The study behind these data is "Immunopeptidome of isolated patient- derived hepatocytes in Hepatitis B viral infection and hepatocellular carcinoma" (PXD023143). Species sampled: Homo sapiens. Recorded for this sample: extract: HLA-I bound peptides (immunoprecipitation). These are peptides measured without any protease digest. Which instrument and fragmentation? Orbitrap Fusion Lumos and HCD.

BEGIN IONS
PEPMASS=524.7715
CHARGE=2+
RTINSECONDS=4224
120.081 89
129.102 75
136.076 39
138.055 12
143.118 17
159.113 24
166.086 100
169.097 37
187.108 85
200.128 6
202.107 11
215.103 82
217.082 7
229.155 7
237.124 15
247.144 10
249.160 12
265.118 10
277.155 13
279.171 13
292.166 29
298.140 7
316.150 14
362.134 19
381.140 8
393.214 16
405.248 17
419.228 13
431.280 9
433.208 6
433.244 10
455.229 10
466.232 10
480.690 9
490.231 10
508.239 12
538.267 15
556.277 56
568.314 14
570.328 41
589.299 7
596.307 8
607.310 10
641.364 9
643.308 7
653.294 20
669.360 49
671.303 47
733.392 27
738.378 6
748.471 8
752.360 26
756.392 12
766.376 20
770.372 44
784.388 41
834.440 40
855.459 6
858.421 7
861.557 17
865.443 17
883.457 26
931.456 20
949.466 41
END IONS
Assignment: VDTYKYLF (almost certain)
Modified residues: none
Elemental formula: C52H73N9O14
Theoretical neutral mass: 1047.5277 Da
Precursor error: +0.7 ppm
Share of listed intensity explained: 63%
Bond coverage: 7 of 7
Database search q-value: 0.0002
Source protein: mRNA turnover protein 4 homolog (MRTO4, Q9UKD2)
Position in protein: 34-41
Taxon: Homo sapiens
Precursor neutral mass: 1047.528 Da
Residues whose order the peaks leave open: none
Fragment annotation:
- y1, 166.086
- y2, 279.171
- y4, 570.328
- y5, 733.392
- y6, 834.440
- y7, 949.466
- b2, 215.103
- b3, 316.150
- b5, 607.310
- b6, 770.372
- b7, 883.457
- y4-NH3^2, 277.155
- y7-H2O, 931.456
- y7-H2O^2, 466.232
- b3-H2O, 298.140
- b5-H2O, 589.299
- b6-H2O, 752.360
- b7-H2O, 865.443
- a2, 187.108
- a7, 855.459
- internal DT, 217.082
- internal TY-CO, 237.124
- internal TY, 265.118
- internal YK, 292.166
- internal TYK, 393.214
- internal KYL, 405.248
- internal YKY, 455.229
- internal DTYK, 508.239
- internal TYKY, 556.277
- internal YKYL, 568.314
- imm. F, 120.081
- imm. Y, 136.076